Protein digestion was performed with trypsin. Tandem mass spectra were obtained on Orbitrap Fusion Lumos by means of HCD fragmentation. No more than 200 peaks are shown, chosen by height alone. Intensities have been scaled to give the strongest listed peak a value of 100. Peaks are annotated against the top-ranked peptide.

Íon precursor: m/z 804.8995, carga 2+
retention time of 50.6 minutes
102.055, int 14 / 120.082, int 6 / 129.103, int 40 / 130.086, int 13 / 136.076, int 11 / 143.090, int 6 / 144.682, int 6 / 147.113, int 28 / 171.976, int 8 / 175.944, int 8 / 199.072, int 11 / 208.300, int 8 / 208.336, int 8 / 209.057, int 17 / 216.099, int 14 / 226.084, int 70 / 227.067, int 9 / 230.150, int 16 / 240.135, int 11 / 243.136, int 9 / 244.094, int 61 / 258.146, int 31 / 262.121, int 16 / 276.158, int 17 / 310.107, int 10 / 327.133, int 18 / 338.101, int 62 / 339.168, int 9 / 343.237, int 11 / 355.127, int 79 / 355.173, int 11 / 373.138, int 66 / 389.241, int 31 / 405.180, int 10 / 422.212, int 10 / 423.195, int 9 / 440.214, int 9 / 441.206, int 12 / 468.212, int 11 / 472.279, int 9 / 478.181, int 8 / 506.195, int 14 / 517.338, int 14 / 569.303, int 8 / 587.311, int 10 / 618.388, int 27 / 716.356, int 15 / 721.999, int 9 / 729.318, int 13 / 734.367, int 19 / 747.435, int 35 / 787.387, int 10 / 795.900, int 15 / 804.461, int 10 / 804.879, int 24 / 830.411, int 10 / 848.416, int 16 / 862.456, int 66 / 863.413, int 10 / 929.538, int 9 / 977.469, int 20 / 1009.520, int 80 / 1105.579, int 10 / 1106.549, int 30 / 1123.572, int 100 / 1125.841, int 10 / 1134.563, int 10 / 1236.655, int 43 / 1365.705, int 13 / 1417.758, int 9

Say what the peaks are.
102.055 a1, 120.082 immonium F, 129.103 y1-H2O, 130.086 y1-NH3, 147.113 y1, 216.099 a2, 226.084 b2-H2O, 227.067 b2-NH3, 230.150 int(TK), 243.136 int(EL), 244.094 b2, 258.146 y2-H2O, 262.121 int(NF), 276.158 y2, 343.237 int(TKL), 355.127 b3-H2O, 373.138 b3, 389.241 y3, 468.212 b4-H2O, 472.279 int(ETKL), 506.195 int(NFDE), 517.338 y4, 618.388 y5, 729.318 b6-H2O, 747.435 y6, 795.900 precursor-H2O++, 862.456 y7, 1009.520 y8, 1106.549 y9-NH3, 1123.572 y9, 1236.655 y10, 1365.705 y11

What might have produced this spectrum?
ENELNFDETKLEK (prob. 99%)

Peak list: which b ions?
b2 and b3.

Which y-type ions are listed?
y1, y2, y3, y4, y5, y6, y7, y8, y9, y10 and y11.